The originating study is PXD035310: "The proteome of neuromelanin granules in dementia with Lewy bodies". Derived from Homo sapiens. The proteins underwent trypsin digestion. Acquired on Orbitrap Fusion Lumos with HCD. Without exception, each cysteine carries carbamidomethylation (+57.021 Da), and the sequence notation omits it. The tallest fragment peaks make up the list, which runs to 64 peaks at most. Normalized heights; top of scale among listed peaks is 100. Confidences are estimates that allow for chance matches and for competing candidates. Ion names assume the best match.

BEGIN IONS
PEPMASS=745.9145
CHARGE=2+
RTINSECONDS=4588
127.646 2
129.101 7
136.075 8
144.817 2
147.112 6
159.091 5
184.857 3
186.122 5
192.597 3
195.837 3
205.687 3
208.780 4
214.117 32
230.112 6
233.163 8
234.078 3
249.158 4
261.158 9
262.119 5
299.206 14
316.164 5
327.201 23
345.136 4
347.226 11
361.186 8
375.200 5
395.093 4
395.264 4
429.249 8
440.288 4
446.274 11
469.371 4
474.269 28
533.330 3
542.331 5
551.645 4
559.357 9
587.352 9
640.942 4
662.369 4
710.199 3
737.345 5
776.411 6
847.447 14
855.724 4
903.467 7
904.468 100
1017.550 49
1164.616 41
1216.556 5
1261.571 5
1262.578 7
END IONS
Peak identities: 904.468 -> y9, 1017.550 -> y10, 1164.616 -> y11, 214.117 -> b3, 474.269 -> b5, 327.201 -> b4, 847.447 -> y8, 299.206 -> a4, 446.274 -> a5, 347.226 -> y3, 559.357 -> a6, 261.158 -> internal LF, 587.352 -> b6, 233.163 -> internal LF-CO, 129.101 -> y1-H2O, 776.411 -> y7, 147.112 -> y1, 186.122 -> a3, 662.369 -> y6, 533.330 -> y5
Potential peptides:
- GGVLFIGANESVSLK (very strong)
Mods: none; Formula: C67H111N17O21; Calculated monoisotopic mass: 1489.8140 Da; Precursor mass error: +0.3 ppm; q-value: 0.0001; Neutral mass: 1489.814 Da